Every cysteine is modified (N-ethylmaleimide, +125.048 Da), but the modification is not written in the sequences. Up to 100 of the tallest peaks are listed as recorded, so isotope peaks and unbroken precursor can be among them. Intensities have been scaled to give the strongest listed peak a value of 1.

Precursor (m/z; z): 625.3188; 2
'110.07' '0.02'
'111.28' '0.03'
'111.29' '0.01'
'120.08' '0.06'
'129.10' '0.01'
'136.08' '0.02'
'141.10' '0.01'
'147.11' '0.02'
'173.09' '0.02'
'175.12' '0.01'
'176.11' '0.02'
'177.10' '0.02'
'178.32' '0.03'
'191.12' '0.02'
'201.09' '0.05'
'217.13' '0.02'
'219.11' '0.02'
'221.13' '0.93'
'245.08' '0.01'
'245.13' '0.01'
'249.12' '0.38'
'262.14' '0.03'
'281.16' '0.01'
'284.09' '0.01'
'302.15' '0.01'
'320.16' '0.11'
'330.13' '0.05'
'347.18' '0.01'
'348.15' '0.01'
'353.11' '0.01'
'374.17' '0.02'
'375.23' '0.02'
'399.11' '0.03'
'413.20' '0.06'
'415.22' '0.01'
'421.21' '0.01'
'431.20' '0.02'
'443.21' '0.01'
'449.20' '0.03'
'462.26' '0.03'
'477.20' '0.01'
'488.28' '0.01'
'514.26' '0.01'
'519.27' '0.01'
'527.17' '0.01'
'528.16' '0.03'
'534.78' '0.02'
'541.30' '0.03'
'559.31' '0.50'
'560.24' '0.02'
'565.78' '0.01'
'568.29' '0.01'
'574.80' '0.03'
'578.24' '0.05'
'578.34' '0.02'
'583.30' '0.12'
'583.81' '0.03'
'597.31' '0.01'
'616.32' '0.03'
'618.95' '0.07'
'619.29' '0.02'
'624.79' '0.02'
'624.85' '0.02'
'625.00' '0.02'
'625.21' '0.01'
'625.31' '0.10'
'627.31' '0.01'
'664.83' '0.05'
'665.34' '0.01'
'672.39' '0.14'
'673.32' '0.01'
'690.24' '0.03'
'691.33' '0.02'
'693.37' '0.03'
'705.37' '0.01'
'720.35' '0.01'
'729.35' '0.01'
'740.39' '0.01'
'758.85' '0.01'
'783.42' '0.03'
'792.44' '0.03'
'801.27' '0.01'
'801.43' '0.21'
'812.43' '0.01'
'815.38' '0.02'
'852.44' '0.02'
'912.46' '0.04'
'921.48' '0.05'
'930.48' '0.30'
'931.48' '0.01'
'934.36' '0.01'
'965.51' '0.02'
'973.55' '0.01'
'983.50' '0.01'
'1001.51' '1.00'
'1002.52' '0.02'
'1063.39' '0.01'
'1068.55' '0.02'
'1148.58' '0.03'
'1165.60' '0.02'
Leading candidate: TFAEEIPSLDK
How sure: near certain
Next best: none in contention
Molecular formula: C56H88N12O20; Monoisotopic mass: 1248.6238 Da; Precursor mass error: -0.6 ppm; Share of listed intensity explained: 78%; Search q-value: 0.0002; Measured neutral mass: 1248.623 Da; Residues the ladder does not order: none
Annotated peaks: 147.11 [y1] | 262.14 [y2] | 375.23 [y3] | 462.26 [y4] | 559.31 [y5] | 672.39 [y6] | 801.43 [y7] | 930.48 [y8] | 1001.51 [y9] | 1148.58 [y10] | 574.80 [y10²⁺] | 249.12 [b2] | 320.16 [b3] | 449.20 [b4] | 578.24 [b5] | 691.33 [b6] | 129.10 [y1-H2O] | 541.30 [y5-H2O] | 783.42 [y7-H2O] | 912.46 [y8-H2O] | 983.50 [y9-H2O] | 565.78 [y10-H2O²⁺] | 302.15 [b3-H2O] | 560.24 [b5-H2O] | 673.32 [b6-H2O] | 221.13 [a2] | 421.21 [a4] | 616.32 [prec-H2O²⁺] | 173.09 [int(AE-CO)] | 191.12 [int(FA-CO)] | 201.09 [int(AE)] | 219.11 [int(FA)] | 330.13 [int(AEE)] | 348.15 [int(FAE)] | 413.20 [int(PSLD)] | 443.21 [int(AEEI)] | 477.20 [int(FAEE)] | 120.08 [F immonium] | 931.48 [y8 13C] | 1002.52 [y9 13C]

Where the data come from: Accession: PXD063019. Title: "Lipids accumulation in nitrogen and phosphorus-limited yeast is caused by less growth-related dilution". Species listed for the study: Yarrowia lipolytica and Rhodotorula toruloides. Recorded for this sample: strain: IFO0880; material: cells; method: label-free data-dependent acquisition, Orbitrap Fusion Lumos. The sample was digested using trypsin. Peptide fragmentation: HCD.